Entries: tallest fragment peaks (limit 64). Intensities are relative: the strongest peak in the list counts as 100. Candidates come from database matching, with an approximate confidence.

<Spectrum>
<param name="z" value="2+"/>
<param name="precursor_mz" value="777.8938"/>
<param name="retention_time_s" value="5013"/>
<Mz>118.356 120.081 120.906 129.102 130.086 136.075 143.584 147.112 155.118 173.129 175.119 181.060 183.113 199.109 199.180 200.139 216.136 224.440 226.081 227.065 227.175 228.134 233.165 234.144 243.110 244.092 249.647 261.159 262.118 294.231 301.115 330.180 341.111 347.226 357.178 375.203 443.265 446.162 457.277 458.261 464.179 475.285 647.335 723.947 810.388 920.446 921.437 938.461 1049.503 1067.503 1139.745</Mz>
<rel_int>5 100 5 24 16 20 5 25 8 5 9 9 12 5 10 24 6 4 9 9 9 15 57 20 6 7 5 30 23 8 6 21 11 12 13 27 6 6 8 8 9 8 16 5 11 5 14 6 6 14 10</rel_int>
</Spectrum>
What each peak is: 147.112 y1, 234.144 y2, 347.226 y3, 475.285 y4, 647.335 y6, 810.388 y7, 938.461 y8, 1067.503 y9, 261.159 b2, 375.203 b3, 129.102 y1-H2O, 130.086 y1-NH3, 216.136 y2-H2O, 457.277 y4-H2O, 458.261 y4-NH3, 920.446 y8-H2O, 921.437 y8-NH3, 233.165 a2, 200.139 internal-NL-CO, 228.134 internal-NL, 244.092 internal-DQ, 262.118 internal-FN, 301.115 internal-GDQ, 357.178 internal-NLE, 464.179 internal-QYGD, 120.081 imm F, 136.075 imm Y
Sequence: LFNLEQYGDQLSK
Confidence: 99%
Error: +0.3 ppm; Bonds covered: 10 of 12; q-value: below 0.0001; Protein match: Nuclease SbcCD subunit C (BG04_2934, A0A0B6ALL3); Residues: 173-185; Precursor neutral mass: 1553.773 Da; Residues the ladder does not order: L1-F2, G8-D9

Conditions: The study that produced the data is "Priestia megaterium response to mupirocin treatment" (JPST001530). Species: Priestia megaterium NBRC 15308 = ATCC 14581. Experimental condition: strain: NBRC 15308 (ATCC 14581). The protease here was trypsin. Acquired on Q Exactive.